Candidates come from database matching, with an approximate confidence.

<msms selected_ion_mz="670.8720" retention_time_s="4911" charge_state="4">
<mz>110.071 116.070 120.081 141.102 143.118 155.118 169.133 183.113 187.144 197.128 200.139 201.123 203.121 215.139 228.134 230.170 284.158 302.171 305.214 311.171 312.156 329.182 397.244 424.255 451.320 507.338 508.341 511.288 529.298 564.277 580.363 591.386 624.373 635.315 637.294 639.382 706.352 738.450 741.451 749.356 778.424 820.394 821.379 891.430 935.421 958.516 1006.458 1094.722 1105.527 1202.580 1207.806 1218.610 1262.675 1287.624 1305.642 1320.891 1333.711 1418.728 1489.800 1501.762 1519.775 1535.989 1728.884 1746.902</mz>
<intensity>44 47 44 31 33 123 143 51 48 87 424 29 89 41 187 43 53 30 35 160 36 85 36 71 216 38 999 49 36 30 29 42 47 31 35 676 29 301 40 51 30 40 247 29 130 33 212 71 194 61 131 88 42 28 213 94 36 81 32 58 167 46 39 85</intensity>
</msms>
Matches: {"NITLSLVANPSHLEAADPVVMGK(+304.21)": "good, 90%"}
Molecular formula: C112[13C]7H199N29[15N]2O36S; Precursor mass error: -0.0 ppm; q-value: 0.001; Source protein: 2-oxoglutarate dehydrogenase complex component E1 (Ogdh, Q5XI78); Protein positions: 365-387; Precursor neutral mass: 2679.459 Da; Order taken from the database: N1-I2, L4-S5, L6-V7, A8-E14, A15-D17, P18-V19
Annotation: 110.071 [imm H] | 169.133 [int PV-CO] | 183.113 [int LS-H2O] | 187.144 [int IT-CO] | 197.128 [int PV] | 200.139 [a2] | 201.123 [int LS] | 215.139 [int IT] | 228.134 [b2] | 284.158 [int TLS-H2O] | 302.171 [int TLS] | 305.214 [cleaved tag] | 311.171 [b3-H2O] | 312.156 [b3-NH3] | 329.182 [b3] | 424.255 [b4-H2O] | 451.320 [y1] | 508.341 [y2] | 511.288 [b5-H2O] | 529.298 [b5] | 564.277 [int PSHLE] | 624.373 [b6-H2O] | 635.315 [int PSHLEA] | 639.382 [y3] | 738.450 [y4] | 741.451 [b7] | 1489.800 [b14] | 1728.884 [b17-H2O] | 1746.902 [b17]

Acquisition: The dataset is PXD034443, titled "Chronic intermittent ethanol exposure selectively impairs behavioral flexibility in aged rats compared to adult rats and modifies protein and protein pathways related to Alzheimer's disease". The material is from Rattus norvegicus. Conditions of this sample: material: hippocampus; time: young adult (8 weeks old at start); tmt mix: ethanol gavage and water gavage rats; fraction: 24. Digested with trypsin. Measurements were performed with Q Exactive HF as the instrument.